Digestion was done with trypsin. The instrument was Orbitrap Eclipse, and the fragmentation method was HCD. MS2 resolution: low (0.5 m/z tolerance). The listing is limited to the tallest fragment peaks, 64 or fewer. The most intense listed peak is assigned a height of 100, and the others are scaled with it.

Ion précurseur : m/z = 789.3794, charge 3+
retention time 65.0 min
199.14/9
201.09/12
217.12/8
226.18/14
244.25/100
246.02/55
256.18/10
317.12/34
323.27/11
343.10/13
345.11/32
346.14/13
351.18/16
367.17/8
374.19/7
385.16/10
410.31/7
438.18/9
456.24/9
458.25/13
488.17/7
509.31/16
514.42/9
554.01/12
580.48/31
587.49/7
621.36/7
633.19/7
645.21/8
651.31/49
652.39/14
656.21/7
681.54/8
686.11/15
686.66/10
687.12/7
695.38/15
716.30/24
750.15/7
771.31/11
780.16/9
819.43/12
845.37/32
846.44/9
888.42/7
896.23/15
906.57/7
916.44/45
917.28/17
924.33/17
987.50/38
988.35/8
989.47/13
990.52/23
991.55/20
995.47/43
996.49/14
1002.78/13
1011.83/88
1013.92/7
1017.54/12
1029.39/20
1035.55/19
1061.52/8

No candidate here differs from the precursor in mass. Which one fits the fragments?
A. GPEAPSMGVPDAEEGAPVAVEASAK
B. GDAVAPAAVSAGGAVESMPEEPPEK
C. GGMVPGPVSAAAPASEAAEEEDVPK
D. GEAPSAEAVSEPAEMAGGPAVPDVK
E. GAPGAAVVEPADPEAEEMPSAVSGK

GGMVPGPVSAAAPASEAAEEEDVPK, listed as C. Matches among the b and y ions: 1 for A, 2 for B, 16 for C, 4 for D and 4 for E.

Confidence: confident
Assigned peaks: y2-H2O (226.18); y2 (244.25); b3 (246.02); a4 (317.12); y3 (343.10); b4 (345.11); y4 (458.25); b16-H2O++ (681.54); b8 (695.38); y6 (716.30); y7 (845.37); y7 13C (846.44); b11-H2O (906.57); y8 (916.44); y8 13C (917.28); b11 (924.33); y9 (987.50); y9 13C (988.35); b12 (995.47); b12 13C (996.49); y21++ (1011.83); y22++ (1061.52)